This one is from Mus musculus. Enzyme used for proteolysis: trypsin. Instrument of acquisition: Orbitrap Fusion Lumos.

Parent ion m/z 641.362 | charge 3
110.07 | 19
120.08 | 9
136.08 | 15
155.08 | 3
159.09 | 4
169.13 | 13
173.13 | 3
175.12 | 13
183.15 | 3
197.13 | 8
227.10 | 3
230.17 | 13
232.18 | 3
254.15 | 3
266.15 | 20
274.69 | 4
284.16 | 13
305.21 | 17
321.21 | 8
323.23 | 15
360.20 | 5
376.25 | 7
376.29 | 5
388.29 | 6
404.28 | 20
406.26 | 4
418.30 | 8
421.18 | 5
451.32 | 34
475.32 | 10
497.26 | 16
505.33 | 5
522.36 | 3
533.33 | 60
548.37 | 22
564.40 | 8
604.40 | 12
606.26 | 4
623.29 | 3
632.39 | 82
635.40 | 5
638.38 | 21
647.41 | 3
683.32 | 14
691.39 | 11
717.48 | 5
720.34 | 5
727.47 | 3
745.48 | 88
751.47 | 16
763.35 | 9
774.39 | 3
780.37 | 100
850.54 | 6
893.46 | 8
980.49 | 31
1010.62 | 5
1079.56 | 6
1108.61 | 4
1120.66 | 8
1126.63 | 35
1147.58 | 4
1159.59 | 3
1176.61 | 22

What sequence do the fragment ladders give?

The precursor has m/z 641.362 and charge 3+, which gives a neutral mass of 1921.064 Da.

y ladder, read from the C-terminal end, beginning with water plus a proton (19.018):
y1 451.32: +432.30 = K(+304.21)
y2 548.37: +97.05 = P
y3 635.40: +87.03 = S
From the end of the y ladder to the whole peptide (MH+): 1286.67 = a gap, not read here

b ions read from the N-terminal end; the starting point is a proton (1.007):
b1 376.25: +375.24 = A with the terminal +304.21
b2 475.32: +99.07 = V
b3 638.38: +163.06 = Y
b4 751.47: +113.09 = L/I
b5 850.54: +99.07 = V

From b 850.54, y 635.40 and the neutral mass: 437.14 = a gap, not read here

These singly charged ions give only part of the sequence: [+304.2071]-AVYLV[437.14]SPK[+304.2071]. Mass does not tell L from I, so L stands for either.

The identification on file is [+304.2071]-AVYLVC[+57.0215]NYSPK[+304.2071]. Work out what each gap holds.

- C[+57.0215]NY: calculated 437.137, observed 437.14
Its calculated mass is 1921.063 Da, and the precursor gives 1921.064.

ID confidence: firm
Annotation: 451.32 [y1]; 548.37 [y2]; 274.69 [y2^2]; 635.40 [y3]; 376.25 [b1]; 475.32 [b2]; 638.38 [b3]; 751.47 [b4]; 850.54 [b5]; 136.08 [Y immonium]; 305.21 [intact tag]
Probable co-eluting peptide: [+304.2071]-VEVLPVSLPGEHGQR [z=3] - 175.12 [y1]; 360.20 [y3]; 497.26 [y4]; 533.33 [b2]; 632.39 [b3]; 683.32 [y6]; 745.48 [b4]; 780.37 [y7]; 893.46 [y8]; 980.49 [y9]; 1079.56 [y10]; 1176.61 [y11]